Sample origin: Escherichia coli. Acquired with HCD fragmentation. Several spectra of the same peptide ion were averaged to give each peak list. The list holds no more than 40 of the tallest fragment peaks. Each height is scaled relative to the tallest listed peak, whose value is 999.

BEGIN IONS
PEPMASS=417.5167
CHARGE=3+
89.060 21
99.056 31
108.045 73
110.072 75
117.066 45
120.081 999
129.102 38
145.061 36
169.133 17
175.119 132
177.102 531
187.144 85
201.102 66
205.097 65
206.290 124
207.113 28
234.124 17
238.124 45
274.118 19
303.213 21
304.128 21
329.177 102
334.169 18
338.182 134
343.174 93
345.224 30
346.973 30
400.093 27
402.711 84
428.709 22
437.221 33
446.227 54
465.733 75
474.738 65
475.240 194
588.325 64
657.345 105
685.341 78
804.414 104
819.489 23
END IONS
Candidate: GFGSFS(ph)LHYR - 99%
Modifications: phosphorylation on S6
Chemical formula: C55H76N15O17P
Theoretical neutral mass: 1249.5281 Da
Explained intensity: 75%
Bond coverage: 5 of 9
Protein's organism: Escherichia coli
Order not shown by the fragments: G1-F2, G3-S6
Explained peaks:
imm(H)	110.07
internal GS-CO	117.07
imm(F)	120.08
internal GS	145.06
y1	175.12
a2	177.10
b2	205.10
a3	234.12
y3(2+)	238.12
y5-H3PO4(2+)	329.18
y2	338.18
y6-H3PO4(2+)	402.71
y7-H3PO4(2+)	446.23
y8-H3PO4(2+)	474.74
y3	475.24
y4	588.33
y5-H3PO4	657.35
y6-H3PO4	804.41